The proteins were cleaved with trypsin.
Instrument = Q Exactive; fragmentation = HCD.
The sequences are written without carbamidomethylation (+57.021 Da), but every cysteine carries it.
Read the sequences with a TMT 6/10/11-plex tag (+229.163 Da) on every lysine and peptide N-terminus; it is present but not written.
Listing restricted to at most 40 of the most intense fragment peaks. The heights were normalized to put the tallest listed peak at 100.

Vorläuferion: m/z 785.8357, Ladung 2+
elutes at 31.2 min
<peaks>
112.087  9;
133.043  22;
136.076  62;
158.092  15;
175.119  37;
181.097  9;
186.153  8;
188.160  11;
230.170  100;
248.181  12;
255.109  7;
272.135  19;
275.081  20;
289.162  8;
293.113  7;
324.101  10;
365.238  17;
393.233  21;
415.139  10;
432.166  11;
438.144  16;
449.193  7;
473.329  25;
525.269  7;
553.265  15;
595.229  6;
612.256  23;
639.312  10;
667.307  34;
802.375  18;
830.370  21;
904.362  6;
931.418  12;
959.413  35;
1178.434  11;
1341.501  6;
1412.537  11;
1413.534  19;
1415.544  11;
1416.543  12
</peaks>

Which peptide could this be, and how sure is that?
{"YCNYEYCNR": 0.99}

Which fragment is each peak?
112.09: imm(R-NH3)
133.04: imm(C(cam))
136.08: imm(Y)
158.09: y1-NH3
175.12: y1
230.17: intact tag
272.14: y2-NH3
275.08: CN internal
289.16: y2
293.11: YE internal
324.10: YC internal
365.24: a1
393.23: b1
432.17: y3-NH3
438.14: CNY internal
449.19: y3
525.27: a2
553.27: b2
595.23: y4-NH3
612.26: y4
639.31: a3
667.31: b3
802.38: a4
830.37: b4
904.36: y6
931.42: a5
959.41: b5
1178.43: y8

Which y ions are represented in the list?
y1, y2, y3, y4, y6 and y8.